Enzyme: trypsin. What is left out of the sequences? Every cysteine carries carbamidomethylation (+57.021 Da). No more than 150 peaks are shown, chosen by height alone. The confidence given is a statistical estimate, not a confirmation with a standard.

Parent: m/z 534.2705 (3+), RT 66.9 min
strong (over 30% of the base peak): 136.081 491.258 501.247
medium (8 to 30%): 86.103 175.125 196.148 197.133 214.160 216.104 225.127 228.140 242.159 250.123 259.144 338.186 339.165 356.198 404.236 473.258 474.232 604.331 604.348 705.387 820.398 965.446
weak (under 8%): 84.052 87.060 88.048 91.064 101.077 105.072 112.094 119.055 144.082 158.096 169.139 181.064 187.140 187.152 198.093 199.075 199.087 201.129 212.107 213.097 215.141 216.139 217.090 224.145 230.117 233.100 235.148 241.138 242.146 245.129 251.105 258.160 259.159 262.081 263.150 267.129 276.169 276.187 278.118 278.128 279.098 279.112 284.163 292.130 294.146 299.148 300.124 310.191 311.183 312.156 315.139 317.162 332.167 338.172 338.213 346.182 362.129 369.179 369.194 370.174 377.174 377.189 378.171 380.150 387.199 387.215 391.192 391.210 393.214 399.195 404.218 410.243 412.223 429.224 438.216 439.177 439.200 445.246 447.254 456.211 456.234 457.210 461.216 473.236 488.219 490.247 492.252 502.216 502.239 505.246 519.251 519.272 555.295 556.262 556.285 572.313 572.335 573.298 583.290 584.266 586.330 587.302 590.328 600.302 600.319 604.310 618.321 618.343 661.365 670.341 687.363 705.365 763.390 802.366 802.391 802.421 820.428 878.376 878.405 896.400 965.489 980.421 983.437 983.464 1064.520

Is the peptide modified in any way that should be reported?
No, nothing to report.

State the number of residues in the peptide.
13 residues long.

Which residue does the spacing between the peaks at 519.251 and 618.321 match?
The two peaks differ by 99.070; this matches valine (V), residue mass 99.068.

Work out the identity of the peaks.
491.258 is y4 | 501.247 is b4-H2O | 339.165 is b3-NH3 | 356.198 is b3 | 604.348 is y5 | 705.387 is y6 | 175.125 is y1 | 338.186 is b3-H2O | 250.123 is int(NY-CO) | 474.232 is y4-NH3 | 259.144 is y2-NH3 | 225.127 is b2-NH3 | 214.160 is a2 | 820.428 is y7 | 224.145 is b2-H2O | 502.239 is b4-NH3 | 983.464 is y8 | 600.319 is b5-H2O | 276.169 is y2 | 519.251 is b4 | 278.118 is int(NY) | 158.096 is y1-NH3 | 279.098 is int(YD) | 387.199 is y3-NH3 | 473.236 is y4-H2O | 802.391 is y7-H2O | 404.218 is y3 | 242.146 is b2 | 391.192 is int(LNY) | 965.489 is y8-H2O | 212.107 is int(QT-H2O) | 362.129 is int(YDT-H2O) | 251.105 is int(YD-CO) | 618.321 is b5 | 378.171 is int(VYD) | 230.117 is int(QT) | 380.150 is int(YDT) | 878.405 is b7-H2O | 586.330 is y5-H2O | 590.328 is a5 | 687.363 is y6-H2O | 215.141 is int(TI) | 258.160 is y2-H2O | 896.400 is b7 | 187.140 is int(TI-CO) | 1064.520 is y9-H2O | 492.252 is y8++ | 763.390 is b6-H2O | 980.421 is b8-NH3 | 587.302 is y5-NH3

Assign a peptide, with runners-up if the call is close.
QLNYVYDTISQTR
P(correct): 99%
Could also be: none